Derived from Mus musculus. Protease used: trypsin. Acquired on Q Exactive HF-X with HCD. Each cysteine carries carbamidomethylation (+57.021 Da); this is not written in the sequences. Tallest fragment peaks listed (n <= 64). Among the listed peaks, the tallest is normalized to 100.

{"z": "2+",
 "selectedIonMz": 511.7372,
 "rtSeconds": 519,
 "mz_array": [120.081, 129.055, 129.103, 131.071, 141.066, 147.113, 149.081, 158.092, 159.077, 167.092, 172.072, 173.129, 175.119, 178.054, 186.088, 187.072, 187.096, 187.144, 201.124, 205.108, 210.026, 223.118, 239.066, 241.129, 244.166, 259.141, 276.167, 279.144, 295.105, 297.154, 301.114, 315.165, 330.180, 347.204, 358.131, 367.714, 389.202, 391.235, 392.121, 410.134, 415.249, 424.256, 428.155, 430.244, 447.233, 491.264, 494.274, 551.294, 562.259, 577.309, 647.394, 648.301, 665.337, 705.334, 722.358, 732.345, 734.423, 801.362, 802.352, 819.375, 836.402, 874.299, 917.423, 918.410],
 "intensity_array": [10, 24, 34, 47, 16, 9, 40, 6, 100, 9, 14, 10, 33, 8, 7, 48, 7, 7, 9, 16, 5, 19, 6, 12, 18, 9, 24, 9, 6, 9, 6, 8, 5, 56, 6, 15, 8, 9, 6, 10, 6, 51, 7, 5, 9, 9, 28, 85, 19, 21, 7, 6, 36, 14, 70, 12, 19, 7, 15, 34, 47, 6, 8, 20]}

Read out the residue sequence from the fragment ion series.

Converting the precursor at m/z 511.7372 (2+) to neutral mass gives 1021.460 Da.

y series from the C-terminal end, starting value H2O + H+ (19.018):
y1 175.119: +156.101 = R
y2 276.167: +101.048 = T
y3 347.204: +71.037 = A
y4 494.274: +147.070 = F
y5 551.294: +57.020 = G
y6 665.337: +114.043 = N
y7 722.358: +57.021 = G
y8 836.402: +114.044 = N
From the last y ion up to MH+: 186.07 = a gap that could be W, or A + D, or E + G

b series, N-terminal residue first, counted from a proton (1.007):
b 187.072: +186.065 = a gap that could be W, or A + D, or E + G
b 301.114: +114.042 = N

Together the steps give {186.065}NGNGFATR, with each open stretch written as its mass.

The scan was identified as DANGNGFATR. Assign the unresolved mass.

DA weighs 186.064, for the gap of 186.065.
The whole peptide comes to 1021.458 Da, against 1021.460 measured.

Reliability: 0.99
Ions assigned: 120.081 immonium F, 158.092 y1-NH3+, 159.077 a2+, 172.072 int NG, 175.119 y1+, 186.088 int AN, 187.072 b2+, 259.141 y2-NH3+, 276.167 y2+, 301.114 b3+, 330.180 y3-NH3+, 347.204 y3+, 494.274 y4+, 551.294 y5+, 665.337 y6+, 705.334 y7-NH3+, 722.358 y7+, 819.375 y8-NH3+, 836.402 y8+